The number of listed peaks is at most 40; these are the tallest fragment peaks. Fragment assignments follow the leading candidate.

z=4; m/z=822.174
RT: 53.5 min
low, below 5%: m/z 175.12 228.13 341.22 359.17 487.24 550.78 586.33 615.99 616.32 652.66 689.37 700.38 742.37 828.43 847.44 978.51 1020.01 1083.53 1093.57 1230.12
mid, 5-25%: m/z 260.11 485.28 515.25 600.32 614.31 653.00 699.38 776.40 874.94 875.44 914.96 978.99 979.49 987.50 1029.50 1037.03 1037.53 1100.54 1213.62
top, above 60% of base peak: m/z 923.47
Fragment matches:
mz,ion
1100.54,y9
550.78,y9^2
1213.62,y10 +I
1037.03,b19^2
1093.57,b20^2 +I
1037.53,b19^2+i
Plausible peptides:
* ELPQNKNIVATH[+15.9949]TDGPEVLIWDIEAQPNK: less likely
* ELP[+15.9949]QNKNIVATHTDGPEVLIWDIEAQPNK: less likely
* ELPQNKNIVATHTDGP[+15.9949]EVLIWDIEAQPNK: less likely
Same sequence; the site is what is uncertain.

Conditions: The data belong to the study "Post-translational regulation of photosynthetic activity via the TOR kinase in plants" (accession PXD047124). Organism(s): Nicotiana benthamiana. Sample details: material: leaf; treatment: vehicle (DMSO). Enzyme used for proteolysis: trypsin. Setup: Q Exactive, HCD.